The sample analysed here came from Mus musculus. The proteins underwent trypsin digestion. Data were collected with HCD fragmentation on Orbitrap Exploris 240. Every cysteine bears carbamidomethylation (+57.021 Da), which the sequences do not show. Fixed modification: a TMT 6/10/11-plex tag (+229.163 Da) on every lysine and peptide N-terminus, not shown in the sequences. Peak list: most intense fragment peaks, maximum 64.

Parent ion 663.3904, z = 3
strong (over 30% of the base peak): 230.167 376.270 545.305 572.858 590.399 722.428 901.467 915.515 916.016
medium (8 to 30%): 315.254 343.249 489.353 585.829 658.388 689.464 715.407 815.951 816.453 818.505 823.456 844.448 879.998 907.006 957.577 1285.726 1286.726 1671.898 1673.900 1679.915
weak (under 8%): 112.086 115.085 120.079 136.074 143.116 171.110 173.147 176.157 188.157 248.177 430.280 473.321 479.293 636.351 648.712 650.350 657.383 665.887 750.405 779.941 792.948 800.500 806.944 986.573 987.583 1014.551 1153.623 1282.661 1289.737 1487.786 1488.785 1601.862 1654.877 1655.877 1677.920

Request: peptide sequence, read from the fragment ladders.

Since the precursor at m/z 663.3904 has charge 3+, its neutral mass is 1987.149 Da.

y ions read from the C-terminal end; the starting point is water plus a proton (19.018):
y1 376.270: +357.252 = K(+229.16)
y2 489.353: +113.083 = L/I
y3 590.399: +101.046 = T
y4 689.464: +99.065 = V
y5 818.505: +129.041 = E
Whole peptide (MH+) minus the last y ion: 1169.65 = a stretch of undetermined residues

b series, N-terminal end first, starting from the mass of a proton (1.007):
b1 343.249: +342.242 = L/I with the terminal +229.16
b2 430.280: +87.031 = S
b3 545.305: +115.025 = D
b4 658.388: +113.083 = L/I
b5 715.407: +57.019 = G
b6 844.448: +129.041 = E
b7 901.467: +57.019 = G
b8 1014.551: +113.084 = L/I

Across the two ladders, b 1014.551 to the complement of y 818.505: 156.11 = R

Assigned peptide LSDIGEGIREVTIK, theoretical mass 1987.172 Da. Caveat: nothing in these steps tells L from I.

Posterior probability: 99%
Interpreted peaks:
112.086: R-NH3 immonium
143.116: int. IG-CO
171.110: int. IG
230.167: intact tag
315.254: a1
343.249: b1
376.270: y1
430.280: b2
479.293: y6-NH3 2+
489.353: y2
545.305: b3
572.858: y8 2+
585.829: b9 2+
590.399: y3
650.350: b10 2+
657.383: p-H2O 3+
658.388: b4
665.887: y10 2+
689.464: y4
715.407: b5
722.428: y11 2+
750.405: b12 2+
779.941: y12 2+
800.500: y5-H2O
806.944: b13 2+
816.453: a6
818.505: y5
823.456: y13 2+
844.448: b6
901.467: b7
957.577: y6-NH3
1014.551: b8
1153.623: b9-NH3
1282.661: b10-NH3